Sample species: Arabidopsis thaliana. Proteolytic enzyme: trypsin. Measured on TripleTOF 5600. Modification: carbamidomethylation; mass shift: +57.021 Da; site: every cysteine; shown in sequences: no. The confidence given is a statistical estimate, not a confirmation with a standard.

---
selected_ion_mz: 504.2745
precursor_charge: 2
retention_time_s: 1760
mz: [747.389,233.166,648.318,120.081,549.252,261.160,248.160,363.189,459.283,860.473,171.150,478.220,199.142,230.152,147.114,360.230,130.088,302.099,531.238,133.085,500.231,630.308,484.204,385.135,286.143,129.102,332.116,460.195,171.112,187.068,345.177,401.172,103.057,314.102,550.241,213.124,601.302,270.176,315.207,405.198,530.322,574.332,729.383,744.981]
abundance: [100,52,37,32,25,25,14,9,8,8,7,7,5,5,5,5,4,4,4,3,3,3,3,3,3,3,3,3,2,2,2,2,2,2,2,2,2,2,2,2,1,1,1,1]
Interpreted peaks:
120.081	imm F
129.102	y1-H2O+
130.088	y1-NH3+
147.114	y1+
171.112	internal VA
230.152	y2-H2O+
233.166	a2+
248.160	y2+
261.160	b2+
302.099	internal ADD
345.177	y3-H2O+
360.230	b3+
363.189	y3+
478.220	y4+
531.238	y5-H2O+
549.252	y5+
630.308	y6-H2O+
648.318	y6+
729.383	y7-H2O+
747.389	y7+
860.473	y8+
Peptide call: FIVVADDTK - almost certain
Mass error: +0.9 ppm | Matched intensity: 84% | Backbone bonds with an ion: 8 of 8 | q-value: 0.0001